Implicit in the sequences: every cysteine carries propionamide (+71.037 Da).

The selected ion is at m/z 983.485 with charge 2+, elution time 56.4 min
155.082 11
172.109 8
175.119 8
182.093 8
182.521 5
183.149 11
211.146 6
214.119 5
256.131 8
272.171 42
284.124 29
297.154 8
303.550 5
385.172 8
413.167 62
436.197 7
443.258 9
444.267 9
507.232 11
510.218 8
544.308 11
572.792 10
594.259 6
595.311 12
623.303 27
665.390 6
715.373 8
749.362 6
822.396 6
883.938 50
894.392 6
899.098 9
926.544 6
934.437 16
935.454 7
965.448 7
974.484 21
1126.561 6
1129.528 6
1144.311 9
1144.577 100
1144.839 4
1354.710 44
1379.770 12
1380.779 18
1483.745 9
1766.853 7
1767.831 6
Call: QAPGEEPIPLGQLEASCR (prob. 99%)
Modified residues: only the fixed ones | Formula: C83H136N24O29S | Theoretical neutral mass: 1964.9626 Da | Bonds covered: 10 of 17 | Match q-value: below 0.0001 | Organism: Bos taurus | Measured neutral mass: 1964.955 Da
Assignments:
155.082 11 int. PG
172.109 8 a2
175.119 8 y1
182.093 8 b2-H2O
182.521 5 n/a
183.149 11 n/a
211.146 6 n/a
214.119 5 n/a
256.131 8 n/a
272.171 42 n/a
284.124 29 int. PGE
297.154 8 b3
303.550 5 n/a
385.172 8 n/a
413.167 62 int. PGEE
436.197 7 y3
443.258 9 n/a
444.267 9 n/a
507.232 11 y4
510.218 8 int. PGEEP
544.308 11 n/a
572.792 10 y10 2+
594.259 6 b6-H2O
595.311 12 n/a
623.303 27 int. PGEEPI
665.390 6 n/a
715.373 8 n/a
749.362 6 y6
822.396 6 b8
883.938 50 y16 2+
894.392 6 n/a
899.098 9 n/a
926.544 6 n/a
934.437 16 y8
935.454 7 n/a
965.448 7 n/a
974.484 21 prec-H2O 2+
1126.561 6 y10-H2O
1129.528 6 n/a
1144.311 9 n/a
1144.577 100 y10
1144.839 4 n/a
1354.710 44 y12
1379.770 12 n/a
1380.779 18 n/a
1483.745 9 y13
1766.853 7 y16
1767.831 6 n/a

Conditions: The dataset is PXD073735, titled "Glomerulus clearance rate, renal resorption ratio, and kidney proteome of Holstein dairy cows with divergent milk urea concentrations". Sampled organism(s): Bos taurus. Sample details: strain: German Holstein; material: kidney cortex and medulla; medium: total mixed ration, 15% crude protein. The protease here was trypsin. Instrument of acquisition: Q Exactive HF.